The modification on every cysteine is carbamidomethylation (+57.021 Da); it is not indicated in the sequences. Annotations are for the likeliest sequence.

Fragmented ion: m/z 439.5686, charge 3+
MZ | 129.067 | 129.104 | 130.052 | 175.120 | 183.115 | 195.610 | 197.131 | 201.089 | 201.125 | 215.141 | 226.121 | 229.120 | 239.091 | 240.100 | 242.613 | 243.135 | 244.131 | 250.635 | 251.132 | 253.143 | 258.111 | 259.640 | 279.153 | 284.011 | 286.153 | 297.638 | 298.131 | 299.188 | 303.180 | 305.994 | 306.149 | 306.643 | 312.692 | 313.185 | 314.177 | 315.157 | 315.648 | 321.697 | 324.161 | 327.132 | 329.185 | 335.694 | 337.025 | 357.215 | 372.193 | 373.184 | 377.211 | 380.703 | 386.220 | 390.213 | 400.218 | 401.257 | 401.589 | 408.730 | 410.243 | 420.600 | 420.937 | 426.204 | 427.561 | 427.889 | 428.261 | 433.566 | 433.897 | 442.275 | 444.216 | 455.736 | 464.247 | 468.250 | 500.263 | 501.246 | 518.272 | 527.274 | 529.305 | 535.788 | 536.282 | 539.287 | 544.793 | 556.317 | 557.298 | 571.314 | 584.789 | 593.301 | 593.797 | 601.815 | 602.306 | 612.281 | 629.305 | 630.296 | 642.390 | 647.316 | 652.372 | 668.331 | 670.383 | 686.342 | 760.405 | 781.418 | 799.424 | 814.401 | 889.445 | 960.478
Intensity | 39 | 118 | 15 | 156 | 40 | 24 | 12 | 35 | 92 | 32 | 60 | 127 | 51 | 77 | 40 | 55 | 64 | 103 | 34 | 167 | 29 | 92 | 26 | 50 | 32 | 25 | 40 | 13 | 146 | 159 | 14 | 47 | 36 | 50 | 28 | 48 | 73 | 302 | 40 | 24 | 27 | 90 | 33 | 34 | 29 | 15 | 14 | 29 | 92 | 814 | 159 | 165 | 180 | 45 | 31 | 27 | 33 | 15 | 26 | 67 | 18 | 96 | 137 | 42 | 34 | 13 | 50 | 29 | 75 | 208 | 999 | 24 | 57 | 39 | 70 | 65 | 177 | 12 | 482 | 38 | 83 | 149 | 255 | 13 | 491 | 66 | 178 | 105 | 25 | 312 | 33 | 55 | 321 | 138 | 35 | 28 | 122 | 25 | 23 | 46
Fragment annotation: 175.120 = y1 +R, 303.180 = y2 +Q, 390.213 = y3 +S, 195.610 = y3++, 518.272 = y4 +Q, 259.640 = y4++, 647.316 = y5 +E, 324.161 = y5++, 760.405 = y6 +I, 380.703 = y6++, 889.445 = y7 +E, 960.478 = y8 +A, 544.793 = y9++ +K, 602.306 = y10++ +N[Deamidated], 229.120 = b2 +LN[Deamidated], 357.215 = b3 +K, 557.298 = b5 +AE, 279.153 = b5++, 670.383 = b6 +I, 335.694 = b6++, 799.424 = b7 +E, 400.218 = b7++, 464.247 = b8++ +Q, 286.153 = y2-NH3, 373.184 = y3-NH3, 500.263 = y4-H2O, 501.246 = y4-NH3, 250.635 = y4-H2O++, 629.305 = y5-H2O, 315.157 = y5-H2O++, 315.648 = y5-NH3++, 372.193 = y6-NH3++, 535.788 = y9-H2O++, 536.282 = y9-NH3++, 593.301 = y10-H2O++, 593.797 = y10-NH3++, 410.243 = b4-H2O, 539.287 = b5-H2O, 652.372 = b6-H2O, 781.418 = b7-H2O, 455.736 = b8-NH3++, 201.125 = a2, 529.305 = a5, 642.390 = a6, 433.566 = precursor-H2O+++, 433.897 = precursor-NH3+++, 201.089 = int(AE), 215.141 = int(EI-CO), 240.100 = int(EQ-H2O), 243.135 = int(EI), 244.131 = int(N[Deamidated]K), 258.111 = int(EQ), 329.185 = int(KAE), 444.216 = int(N[Deamidated]KAE)
ID: LN[Deamidated]KAEIEQSQR, 99%
Precursor mass error: +8.2 ppm | Measured neutral mass: 1315.684 Da

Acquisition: The sample material stems from Homo sapiens. Digestion protease: trypsin. Fragmentation = HCD.